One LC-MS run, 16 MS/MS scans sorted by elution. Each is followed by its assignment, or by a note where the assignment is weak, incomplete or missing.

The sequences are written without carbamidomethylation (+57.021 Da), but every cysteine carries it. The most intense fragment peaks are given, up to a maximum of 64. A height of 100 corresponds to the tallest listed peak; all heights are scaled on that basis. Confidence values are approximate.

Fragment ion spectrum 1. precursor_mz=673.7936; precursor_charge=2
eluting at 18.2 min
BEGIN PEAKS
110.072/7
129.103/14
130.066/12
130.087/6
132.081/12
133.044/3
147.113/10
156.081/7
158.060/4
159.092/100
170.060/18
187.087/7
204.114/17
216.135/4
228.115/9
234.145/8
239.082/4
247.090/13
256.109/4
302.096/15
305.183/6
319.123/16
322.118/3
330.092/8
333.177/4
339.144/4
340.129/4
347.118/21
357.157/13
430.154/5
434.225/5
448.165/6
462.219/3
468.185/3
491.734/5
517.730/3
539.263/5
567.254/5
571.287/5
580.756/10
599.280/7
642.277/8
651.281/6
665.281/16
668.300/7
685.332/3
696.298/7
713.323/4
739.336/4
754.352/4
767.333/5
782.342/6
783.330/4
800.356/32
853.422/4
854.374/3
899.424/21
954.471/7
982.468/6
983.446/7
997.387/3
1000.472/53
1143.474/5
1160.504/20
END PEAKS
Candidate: WCTVS(+27.99)NHEASK (tentative)
Ion assignments: 110.07 immonium H | 129.10 y1-H2O+ | 130.09 y1-NH3+ | 133.04 immonium C(cam) | 147.11 y1+ | 159.09 immonium W | 216.14 y2-H2O+ | 234.15 y2+ | 305.18 y3+ | 319.12 a2+ | 347.12 b2+ | 430.15 b3-H2O+ | 434.23 y4+ | 448.17 b3+ | 491.73 y9-H2O++ | 571.29 y5+ | 580.76 y10++ | 665.28 precursor-NH3++ | 668.30 y6-NH3+ | 685.33 y6+ | 782.34 y7-H2O+ | 783.33 y7-NH3+ | 800.36 y7+ | 899.42 y8+ | 982.47 y9-H2O+ | 983.45 y9-NH3+ | 1000.47 y9+ | 1143.47 y10-NH3+ | 1160.50 y10+

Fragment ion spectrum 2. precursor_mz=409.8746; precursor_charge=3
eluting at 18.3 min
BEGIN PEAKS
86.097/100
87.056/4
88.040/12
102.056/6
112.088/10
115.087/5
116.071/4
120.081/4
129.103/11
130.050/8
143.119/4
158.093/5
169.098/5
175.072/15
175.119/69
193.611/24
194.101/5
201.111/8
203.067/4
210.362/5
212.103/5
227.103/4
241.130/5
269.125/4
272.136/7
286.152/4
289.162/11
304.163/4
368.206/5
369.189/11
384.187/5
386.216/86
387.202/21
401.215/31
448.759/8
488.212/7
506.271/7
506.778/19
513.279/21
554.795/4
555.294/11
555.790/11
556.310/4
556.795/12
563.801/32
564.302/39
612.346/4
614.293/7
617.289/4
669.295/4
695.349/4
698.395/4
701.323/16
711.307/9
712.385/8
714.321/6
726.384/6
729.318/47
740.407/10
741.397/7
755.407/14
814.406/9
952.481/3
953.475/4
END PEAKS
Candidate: DTDRPSGIPNR (leaning)
Ion assignments: 86.10 immonium L/I | 87.06 immonium N | 88.04 a1+ | 112.09 immonium R-NH3 | 158.09 y1-NH3+ | 175.12 y1+ | 193.61 y3++ | 212.10 internal PN | 272.14 y2-NH3+ | 289.16 y2+ | 368.21 y3-H2O+ | 369.19 y3-NH3+ | 386.22 y3+ | 448.76 y8++ | 488.21 b4+ | 506.27 y9++ | 556.80 y10++ | 701.32 a7+ | 711.31 b7-H2O+ | 729.32 b7+ | 740.41 y7+

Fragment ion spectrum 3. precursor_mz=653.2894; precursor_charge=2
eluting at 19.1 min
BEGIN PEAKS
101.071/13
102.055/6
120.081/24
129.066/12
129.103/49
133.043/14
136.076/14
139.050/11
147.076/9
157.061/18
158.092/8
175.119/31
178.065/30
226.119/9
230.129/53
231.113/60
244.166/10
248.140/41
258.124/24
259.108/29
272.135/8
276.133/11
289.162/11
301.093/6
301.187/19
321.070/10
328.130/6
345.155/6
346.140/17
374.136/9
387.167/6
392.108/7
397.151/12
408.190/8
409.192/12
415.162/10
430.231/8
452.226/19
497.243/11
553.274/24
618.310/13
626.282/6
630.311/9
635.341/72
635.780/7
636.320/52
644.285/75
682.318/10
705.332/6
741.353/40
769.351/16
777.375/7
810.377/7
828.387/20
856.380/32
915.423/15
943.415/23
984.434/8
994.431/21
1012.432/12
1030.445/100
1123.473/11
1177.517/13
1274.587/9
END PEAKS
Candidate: QFSSSST(+27.99)TYNR (tentative); QFSS(+27.99)SSTTYNR (tentative); QFSSS(+27.99)STTYNR (doubtful)
Localization is not certain.
Ion assignments (top candidate): 101.07 a1+ | 120.08 immonium F | 136.08 immonium Y | 158.09 y1-NH3+ | 175.12 y1+ | 248.14 a2+ | 258.12 b2-H2O+ | 259.11 b2-NH3+ | 272.14 y2-NH3+ | 276.13 b2+ | 289.16 y2+ | 345.16 b3-H2O+ | 346.14 b3-NH3+ | 452.23 y3+ | 553.27 y4+ | 644.29 precursor-H2O++ | 682.32 y5+ | 769.35 y6+ | 856.38 y7+ | 943.42 y8+ | 1012.43 y9-H2O+ | 1030.45 y9+ | 1177.52 y10+

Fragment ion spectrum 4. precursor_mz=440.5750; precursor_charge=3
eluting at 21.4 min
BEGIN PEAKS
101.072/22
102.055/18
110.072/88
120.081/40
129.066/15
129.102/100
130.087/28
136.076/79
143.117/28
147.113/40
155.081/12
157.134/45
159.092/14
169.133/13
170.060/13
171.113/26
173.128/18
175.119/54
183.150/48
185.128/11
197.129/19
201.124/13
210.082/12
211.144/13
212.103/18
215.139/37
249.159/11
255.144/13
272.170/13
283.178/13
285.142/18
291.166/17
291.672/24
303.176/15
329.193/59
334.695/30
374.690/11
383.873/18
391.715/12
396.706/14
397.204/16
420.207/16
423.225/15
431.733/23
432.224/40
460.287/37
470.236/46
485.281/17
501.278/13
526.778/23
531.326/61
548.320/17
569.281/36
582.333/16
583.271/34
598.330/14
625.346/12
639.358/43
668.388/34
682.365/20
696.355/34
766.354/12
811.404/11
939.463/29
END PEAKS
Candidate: VAPLGAELHEGAR (leaning)
Ion assignments: 102.06 immonium E | 110.07 immonium H | 143.12 a2+ | 171.11 b2+ | 175.12 y1+ | 285.14 y5++ | 303.18 y3+ | 383.87 y11+++ | 397.20 y7-H2O++ | 432.22 y4+ | 470.24 y9++ | 526.78 y10++ | 569.28 y5+ | 682.37 y6+ | 811.40 y7+ | 939.46 y9+

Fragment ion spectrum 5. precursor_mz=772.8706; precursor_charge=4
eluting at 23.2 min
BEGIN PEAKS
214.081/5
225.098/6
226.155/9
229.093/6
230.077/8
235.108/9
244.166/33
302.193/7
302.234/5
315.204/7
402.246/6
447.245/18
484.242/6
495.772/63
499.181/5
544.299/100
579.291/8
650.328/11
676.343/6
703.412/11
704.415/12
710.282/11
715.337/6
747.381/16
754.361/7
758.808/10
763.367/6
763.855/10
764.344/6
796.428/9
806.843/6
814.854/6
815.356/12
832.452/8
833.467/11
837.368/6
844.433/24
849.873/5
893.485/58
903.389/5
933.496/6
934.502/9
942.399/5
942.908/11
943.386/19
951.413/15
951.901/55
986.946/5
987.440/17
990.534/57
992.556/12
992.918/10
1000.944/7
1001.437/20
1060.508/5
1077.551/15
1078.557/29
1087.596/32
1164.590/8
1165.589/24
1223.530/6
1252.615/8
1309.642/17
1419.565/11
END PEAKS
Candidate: N(+0.98)NEGTYYTSHHNPLSEGVPPPSASHVAPK (tentative); NN(+0.98)EGTYYTSHHNPLSEGVPPPSASHVAPK (doubtful); NNEGTYYTSHHN(+0.98)PLSEGVPPPSASHVAPK (doubtful)
Localization is not certain.
Ion assignments (top candidate): 225.10 internal SH | 226.16 y2-H2O+ | 230.08 b2+ | 244.17 y2+ | 315.20 y3+ | 447.25 y9++ | 484.24 internal PLSEG | 495.77 y10++ | 499.18 b5-H2O+ | 544.30 y11++ | 579.29 internal PSASHV | 710.28 b12++ | 758.81 b13++ | 796.43 y8+ | 806.84 b14-NH3++ | 815.36 b14++ | 849.87 b15-H2O++ | 893.49 y9+ | 943.39 b17-NH3++ | 951.90 b17++ | 990.53 y10+ | 992.92 b18-NH3++ | 1001.44 b18++ | 1087.60 y11+ | 1419.57 b12+

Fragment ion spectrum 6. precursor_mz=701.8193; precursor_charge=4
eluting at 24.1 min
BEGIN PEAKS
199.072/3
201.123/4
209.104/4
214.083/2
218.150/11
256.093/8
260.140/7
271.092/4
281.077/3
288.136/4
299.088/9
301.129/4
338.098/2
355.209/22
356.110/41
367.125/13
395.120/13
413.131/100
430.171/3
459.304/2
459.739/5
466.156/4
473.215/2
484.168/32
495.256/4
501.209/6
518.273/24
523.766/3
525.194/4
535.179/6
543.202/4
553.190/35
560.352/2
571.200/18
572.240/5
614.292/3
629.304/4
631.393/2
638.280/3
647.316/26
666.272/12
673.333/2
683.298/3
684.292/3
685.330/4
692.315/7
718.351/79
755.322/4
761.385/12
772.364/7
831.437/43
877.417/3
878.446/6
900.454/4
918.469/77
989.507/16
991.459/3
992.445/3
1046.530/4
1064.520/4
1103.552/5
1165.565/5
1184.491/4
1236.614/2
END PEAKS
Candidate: TWQECDYKDAAQAATGECSATVGKR at M+1 (fairly confident)
Calculated monoisotopic mass: 2802.2337 Da | Residues whose order the peaks leave open: T1-W2, Q3-A11, Q12-A13, G16-E17, C18-S19, V22-R25
Ion assignments: 260.14 a2+ | 288.14 b2+ | 459.30 y4+ | 523.77 y10-H2O++ | 560.35 y5+ | 631.39 y6+ | 718.35 y14++ | 878.45 y8+ | 1064.52 y10+ | 1165.57 y11+ | 1236.61 y12+

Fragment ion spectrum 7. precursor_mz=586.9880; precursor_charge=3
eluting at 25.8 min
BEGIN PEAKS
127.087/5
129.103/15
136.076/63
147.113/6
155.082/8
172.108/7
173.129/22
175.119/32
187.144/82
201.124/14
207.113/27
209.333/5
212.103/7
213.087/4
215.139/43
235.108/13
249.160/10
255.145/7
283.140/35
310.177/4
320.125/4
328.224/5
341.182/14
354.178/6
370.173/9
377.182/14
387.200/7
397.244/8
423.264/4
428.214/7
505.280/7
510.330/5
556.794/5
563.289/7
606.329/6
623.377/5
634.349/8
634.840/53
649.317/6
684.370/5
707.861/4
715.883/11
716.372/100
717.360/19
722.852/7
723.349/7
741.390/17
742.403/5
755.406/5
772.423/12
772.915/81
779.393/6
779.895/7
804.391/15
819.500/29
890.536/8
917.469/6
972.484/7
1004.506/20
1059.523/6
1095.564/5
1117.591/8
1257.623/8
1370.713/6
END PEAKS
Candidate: TLIYGVNTRPSGIPDR (leaning)
Ion assignments: 136.08 immonium Y | 175.12 y1+ | 187.14 a2+ | 213.09 internal PD | 215.14 b2+ | 328.22 b3+ | 370.17 y3-NH3+ | 387.20 y3+ | 556.79 y10++ | 606.33 y11++ | 634.84 y12++ | 707.86 y13-NH3++ | 716.37 y13++ | 741.39 y7+ | 772.92 y14++ | 1095.56 y10-NH3+

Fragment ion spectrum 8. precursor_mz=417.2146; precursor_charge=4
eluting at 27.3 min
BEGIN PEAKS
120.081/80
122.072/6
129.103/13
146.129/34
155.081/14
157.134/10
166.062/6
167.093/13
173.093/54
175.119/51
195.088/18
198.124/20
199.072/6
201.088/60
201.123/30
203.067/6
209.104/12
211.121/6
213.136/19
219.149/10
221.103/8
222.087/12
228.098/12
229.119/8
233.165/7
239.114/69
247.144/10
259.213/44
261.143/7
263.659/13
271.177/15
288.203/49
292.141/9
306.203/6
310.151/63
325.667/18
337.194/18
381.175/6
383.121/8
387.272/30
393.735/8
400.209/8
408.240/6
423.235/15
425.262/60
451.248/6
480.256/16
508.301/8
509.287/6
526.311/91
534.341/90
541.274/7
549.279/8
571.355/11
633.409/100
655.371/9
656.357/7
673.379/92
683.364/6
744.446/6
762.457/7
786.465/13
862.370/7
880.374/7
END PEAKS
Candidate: THALGS(-18.01)ESDIFTHLR (doubtful); THALGSES(-18.01)DIFTHLR (doubtful); THALGSE(-18.01)SDIFTHLR (doubtful); THALGSESD(-18.01)IFTHLR (doubtful)
Localization is not certain.
Ion assignments (top candidate): 120.08 immonium F | 175.12 y1+ | 199.07 internal S(-18.01)E | 201.12 internal DI-CO | 203.07 internal SD | 209.10 internal HA | 211.12 a2+ | 213.14 y3++ | 221.10 b2-H2O+ | 229.12 internal DI | 239.11 b2+ | 263.66 y4++ | 271.18 y2-NH3+ | 288.20 y2+ | 292.14 b3-H2O+ | 310.15 b3+ | 337.19 y5++ | 393.74 y6++ | 408.24 y3-NH3+ | 423.24 b4+ | 425.26 y3+ | 451.25 y7++ | 480.26 b5+ | 508.30 y4-H2O+ | 509.29 y4-NH3+ | 526.31 y4+ | 549.28 b6+ | 655.37 y5-H2O+ | 656.36 y5-NH3+ | 673.38 y5+ | 786.47 y6+ | 862.37 b9-H2O+ | 880.37 b9+

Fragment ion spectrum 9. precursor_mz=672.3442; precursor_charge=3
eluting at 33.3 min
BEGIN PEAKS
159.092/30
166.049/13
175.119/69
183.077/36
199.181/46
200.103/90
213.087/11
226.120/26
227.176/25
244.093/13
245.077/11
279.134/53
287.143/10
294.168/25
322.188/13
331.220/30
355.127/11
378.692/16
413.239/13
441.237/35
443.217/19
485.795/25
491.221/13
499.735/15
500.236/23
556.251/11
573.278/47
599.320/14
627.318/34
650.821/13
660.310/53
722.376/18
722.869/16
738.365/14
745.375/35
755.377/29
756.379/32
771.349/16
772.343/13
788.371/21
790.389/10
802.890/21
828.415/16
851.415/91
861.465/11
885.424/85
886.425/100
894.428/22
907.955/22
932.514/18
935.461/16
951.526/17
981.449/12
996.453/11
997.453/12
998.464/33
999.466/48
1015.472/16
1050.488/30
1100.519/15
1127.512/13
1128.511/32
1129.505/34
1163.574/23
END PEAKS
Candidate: LLAELSSHLDQQVEEFR at M+1 (fairly confident)
Calculated monoisotopic mass: 2013.0167 Da | Residues whose order the peaks leave open: A3-S7, Q11-E14
Ion assignments: 175.12 y1+ | 199.18 a2+ | 226.12 y3++ | 227.18 b2+ | 322.19 y2+ | 650.82 y10++ | 885.42 y15-H2O++ | 894.43 y15++ | 935.46 y7+ | 1050.49 y8+ | 1163.57 y9+

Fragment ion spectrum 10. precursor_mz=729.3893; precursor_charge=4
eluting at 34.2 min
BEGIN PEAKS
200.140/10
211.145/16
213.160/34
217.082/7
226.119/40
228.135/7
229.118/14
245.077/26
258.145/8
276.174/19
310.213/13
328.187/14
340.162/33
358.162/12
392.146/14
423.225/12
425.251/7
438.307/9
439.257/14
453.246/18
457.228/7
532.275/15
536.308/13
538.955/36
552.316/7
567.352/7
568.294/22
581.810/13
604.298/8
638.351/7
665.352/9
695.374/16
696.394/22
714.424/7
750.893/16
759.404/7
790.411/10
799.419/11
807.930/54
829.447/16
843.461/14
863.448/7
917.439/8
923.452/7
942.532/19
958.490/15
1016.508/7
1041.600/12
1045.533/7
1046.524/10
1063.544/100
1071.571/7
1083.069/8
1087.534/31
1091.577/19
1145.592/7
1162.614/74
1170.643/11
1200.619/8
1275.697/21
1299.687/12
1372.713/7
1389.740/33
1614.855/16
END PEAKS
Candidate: no peptide assigned

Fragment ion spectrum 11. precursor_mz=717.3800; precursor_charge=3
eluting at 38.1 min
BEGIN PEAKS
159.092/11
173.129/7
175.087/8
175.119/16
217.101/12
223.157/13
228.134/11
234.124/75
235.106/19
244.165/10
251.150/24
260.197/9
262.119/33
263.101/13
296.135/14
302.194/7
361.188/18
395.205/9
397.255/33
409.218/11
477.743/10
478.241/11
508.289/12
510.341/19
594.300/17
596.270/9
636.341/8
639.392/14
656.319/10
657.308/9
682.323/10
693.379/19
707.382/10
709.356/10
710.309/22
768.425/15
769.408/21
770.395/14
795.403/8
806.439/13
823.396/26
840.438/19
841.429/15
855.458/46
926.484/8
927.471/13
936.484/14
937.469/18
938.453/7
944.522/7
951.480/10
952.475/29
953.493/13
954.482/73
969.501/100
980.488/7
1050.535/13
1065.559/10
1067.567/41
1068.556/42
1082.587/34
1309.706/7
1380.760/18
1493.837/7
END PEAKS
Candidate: NFVASHIANILNSEELHIK at M+1 (fairly confident)
Calculated monoisotopic mass: 2148.1328 Da | Residues whose order the peaks leave open: N1-F2, A4-H6, I18-K19
Ion assignments: 223.16 internal HI-CO | 228.13 internal NI | 234.12 a2+ | 251.15 internal HI | 260.20 y2+ | 262.12 b2+ | 296.14 internal ASH | 361.19 b3+ | 395.21 internal VASH | 397.26 y3+ | 409.22 internal ASHI | 477.74 b9++ | 478.24 b9++ isotope | 510.34 y4+ | 656.32 b6+ | 768.43 y6+ | 769.41 b7+ | 840.44 b8+ | 855.46 y7+ | 926.48 a9+ | 944.52 y17++ | 952.48 y8-NH3+ | 954.48 b9+ | 969.50 y8+ | 1050.54 b10-NH3+ | 1065.56 y9-NH3+ | 1067.57 b10+ | 1082.59 y9+ | 1309.71 y11+ | 1380.76 y12+ | 1493.84 y13+

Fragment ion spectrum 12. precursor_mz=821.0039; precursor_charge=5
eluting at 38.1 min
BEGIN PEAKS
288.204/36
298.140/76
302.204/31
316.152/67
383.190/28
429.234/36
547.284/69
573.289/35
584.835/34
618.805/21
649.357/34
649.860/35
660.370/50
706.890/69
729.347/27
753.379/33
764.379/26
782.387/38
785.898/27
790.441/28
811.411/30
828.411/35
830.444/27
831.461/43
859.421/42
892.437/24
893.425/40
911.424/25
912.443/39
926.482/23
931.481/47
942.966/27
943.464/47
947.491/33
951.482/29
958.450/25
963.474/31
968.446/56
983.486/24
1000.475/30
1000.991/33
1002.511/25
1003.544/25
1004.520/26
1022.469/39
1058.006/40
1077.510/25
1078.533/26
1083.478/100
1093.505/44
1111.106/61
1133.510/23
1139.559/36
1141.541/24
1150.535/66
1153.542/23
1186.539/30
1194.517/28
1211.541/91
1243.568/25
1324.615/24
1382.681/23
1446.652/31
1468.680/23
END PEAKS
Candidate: NNADVFHLAGLTFLTNANADDTQENDEPCKEILRPR at M+2 (leaning); NNADVFHLAGLTFLTN(+0.98)ANADDTQENDEPCKEILRPR at M+1 (doubtful); NNADVFHLAGLTFLTNAN(+0.98)ADDTQENDEPCKEILRPR at M+1 (doubtful)
The 1 Da shift has two readings: isotope or deamidation.
Ion assignments (top candidate): 584.84 y9++ | 618.81 b12-NH3++ | 649.36 y10++ | 649.86 y10++ isotope | 729.35 y18+++ | 828.41 y13++ | 892.44 y14++ | 893.43 b8-H2O+ | 911.42 b8+ | 942.97 y15++ | 943.46 y15++ isotope | 1000.48 y16++ | 1022.47 b10-NH3+ | 1058.01 y17++ | 1093.51 y18++ | 1141.54 y19-H2O++ | 1150.54 y19++ | 1382.68 b13-H2O+

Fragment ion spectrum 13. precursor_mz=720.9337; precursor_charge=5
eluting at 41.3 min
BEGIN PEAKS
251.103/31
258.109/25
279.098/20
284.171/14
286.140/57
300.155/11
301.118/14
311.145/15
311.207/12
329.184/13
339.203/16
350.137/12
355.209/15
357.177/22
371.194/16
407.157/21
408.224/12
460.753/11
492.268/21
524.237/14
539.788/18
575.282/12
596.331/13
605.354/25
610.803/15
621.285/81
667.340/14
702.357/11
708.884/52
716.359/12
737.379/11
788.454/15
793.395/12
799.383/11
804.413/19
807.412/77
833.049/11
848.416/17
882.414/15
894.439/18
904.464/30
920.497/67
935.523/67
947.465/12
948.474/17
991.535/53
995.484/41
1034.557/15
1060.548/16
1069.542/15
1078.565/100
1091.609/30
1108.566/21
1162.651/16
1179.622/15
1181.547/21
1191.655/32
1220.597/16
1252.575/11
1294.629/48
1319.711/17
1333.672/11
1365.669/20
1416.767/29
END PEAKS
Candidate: WEKPFEAEHTSVEDFHVDEHTTVQVPMMSR at M+2 (tentative)
Ion assignments: 311.15 y5++ | 524.24 y4+ | 575.28 y10++ | 621.29 y5+ | 799.38 b6-H2O+ | 848.42 y7+ | 947.47 y8+ | 948.47 y8+ isotope

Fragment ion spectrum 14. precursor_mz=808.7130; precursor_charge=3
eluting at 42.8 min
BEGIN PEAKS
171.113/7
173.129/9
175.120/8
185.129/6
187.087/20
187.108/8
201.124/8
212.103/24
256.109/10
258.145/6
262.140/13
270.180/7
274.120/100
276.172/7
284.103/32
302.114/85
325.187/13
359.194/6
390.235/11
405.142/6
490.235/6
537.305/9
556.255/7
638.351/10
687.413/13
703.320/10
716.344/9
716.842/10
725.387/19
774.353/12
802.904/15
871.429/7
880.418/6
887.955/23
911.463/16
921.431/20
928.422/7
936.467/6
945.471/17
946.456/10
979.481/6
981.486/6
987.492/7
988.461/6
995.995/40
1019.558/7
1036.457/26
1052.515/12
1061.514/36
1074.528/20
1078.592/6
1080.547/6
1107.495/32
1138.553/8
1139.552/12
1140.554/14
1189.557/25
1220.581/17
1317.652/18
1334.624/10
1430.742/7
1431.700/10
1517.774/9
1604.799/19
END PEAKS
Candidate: DWMTDGISSLKDYWSTFKDK at M+1 (confident)
Calculated monoisotopic mass: 2422.1151 Da | Residues whose order the peaks leave open: D1-W2, G6-I7, D19-K20
Ion assignments: 171.11 internal GI | 173.13 internal IS-CO | 187.11 y3-NH3++ | 201.12 internal IS | 258.15 internal GIS | 262.14 y2+ | 274.12 a2+ | 276.17 internal FK | 284.10 b2-H2O+ | 302.11 b2+ | 390.24 y3+ | 405.14 internal MTDG | 537.31 y4+ | 638.35 y5+ | 725.39 y6+ | 802.90 y13++ | 887.96 y15++ | 911.46 y7+ | 936.47 y16-H2O++ | 945.47 y16++ | 996.00 y17++ | 1052.52 y18-H2O++ | 1061.51 y18++ | 1074.53 y8+ | 1189.56 y9+ | 1317.65 y10+ | 1430.74 y11+ | 1517.77 y12+ | 1604.80 y13+

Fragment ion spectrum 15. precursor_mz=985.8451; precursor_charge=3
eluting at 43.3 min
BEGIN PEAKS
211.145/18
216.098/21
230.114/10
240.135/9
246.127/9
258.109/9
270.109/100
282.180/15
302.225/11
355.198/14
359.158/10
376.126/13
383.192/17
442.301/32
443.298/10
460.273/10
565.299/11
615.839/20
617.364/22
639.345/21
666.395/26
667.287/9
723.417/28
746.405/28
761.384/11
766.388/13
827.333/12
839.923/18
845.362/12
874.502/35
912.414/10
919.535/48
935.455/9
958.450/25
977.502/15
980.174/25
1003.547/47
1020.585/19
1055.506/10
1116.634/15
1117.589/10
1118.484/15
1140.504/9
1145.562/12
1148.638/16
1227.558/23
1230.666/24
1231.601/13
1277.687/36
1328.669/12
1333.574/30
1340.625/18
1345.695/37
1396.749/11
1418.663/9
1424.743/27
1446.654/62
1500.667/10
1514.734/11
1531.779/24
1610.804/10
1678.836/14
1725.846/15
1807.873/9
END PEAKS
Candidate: (+26.02)-LREQIGPVTQEFWDNLEKETEVLR (tentative)
Ion assignments: 230.11 internal TQ | 258.11 internal EQ | 355.20 internal GPVT | 359.16 internal TQE | 460.27 b8++ | 615.84 y10++ | 617.36 y5+ | 639.35 b11++ | 666.40 b5+ | 723.42 b6+ | 746.41 y6+ | 766.39 y12++ | 839.92 y13++ | 874.50 y7+ | 919.54 b8+ | 980.17 precursor-NH3+++ | 1003.55 y8+ | 1020.59 b9+ | 1116.63 y9+ | 1145.56 y19++ | 1148.64 b10+ | 1230.67 y10+ | 1277.69 b11+ | 1328.67 y11-NH3+ | 1345.70 y11+ | 1396.75 a12+ | 1424.74 b12+ | 1514.73 y12-NH3+ | 1531.78 y12+ | 1610.80 b13+ | 1678.84 y13+ | 1725.85 b14+ | 1807.87 y14+

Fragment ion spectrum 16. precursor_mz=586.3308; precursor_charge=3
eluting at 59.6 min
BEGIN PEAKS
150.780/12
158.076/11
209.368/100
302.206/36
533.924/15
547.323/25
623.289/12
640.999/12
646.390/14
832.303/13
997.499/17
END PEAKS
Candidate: LHLNYQLDLVATLSR at M+1 (tentative)
Ion assignments: 547.32 y5+ | 646.39 y6+ | 997.50 b8+

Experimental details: Biological source: Ursus arctos arctos. The sample was digested using trypsin. Measured on Q Exactive HF (HCD).